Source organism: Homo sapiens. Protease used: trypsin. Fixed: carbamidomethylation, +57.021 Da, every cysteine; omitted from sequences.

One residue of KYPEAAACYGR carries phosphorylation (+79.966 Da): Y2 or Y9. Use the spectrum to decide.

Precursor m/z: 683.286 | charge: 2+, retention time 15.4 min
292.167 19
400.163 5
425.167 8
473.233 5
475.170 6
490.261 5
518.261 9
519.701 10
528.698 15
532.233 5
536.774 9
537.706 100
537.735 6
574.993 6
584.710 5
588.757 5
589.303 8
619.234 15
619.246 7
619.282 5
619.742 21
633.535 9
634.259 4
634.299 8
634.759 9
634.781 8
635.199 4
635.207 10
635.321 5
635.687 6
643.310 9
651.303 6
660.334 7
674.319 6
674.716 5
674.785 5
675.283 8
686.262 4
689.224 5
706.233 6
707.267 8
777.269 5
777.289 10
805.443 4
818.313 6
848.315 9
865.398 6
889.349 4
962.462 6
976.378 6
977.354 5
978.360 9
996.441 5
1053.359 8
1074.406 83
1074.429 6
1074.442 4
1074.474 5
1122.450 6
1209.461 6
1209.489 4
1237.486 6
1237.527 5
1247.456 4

The site is Y9, and the peptide is written KYPEAAACY[Phospho]GR. Evidence: b2 at 292.167, y9^2+ at 537.706 and y9 at 1074.406. Fits Y9. Does not fit Y2.

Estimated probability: 99%
Explained peaks:
m/z 292.17: b2
m/z 475.17: y3
m/z 518.26: b4
m/z 528.70: y9-H2O^2+
m/z 537.71: y9^2+
m/z 589.30: b5
m/z 619.23: y10^2+
m/z 634.30: p-H3PO4^2+
m/z 635.20: y4
m/z 643.31: b6-NH3
m/z 660.33: b6
m/z 674.79: p-NH3^2+
m/z 675.28: p-NH3^2+ M+1
m/z 689.22: y5-NH3
m/z 706.23: y5
m/z 777.27: y6
m/z 848.32: y7
m/z 977.35: y8
m/z 1074.41: y9
m/z 1237.49: y10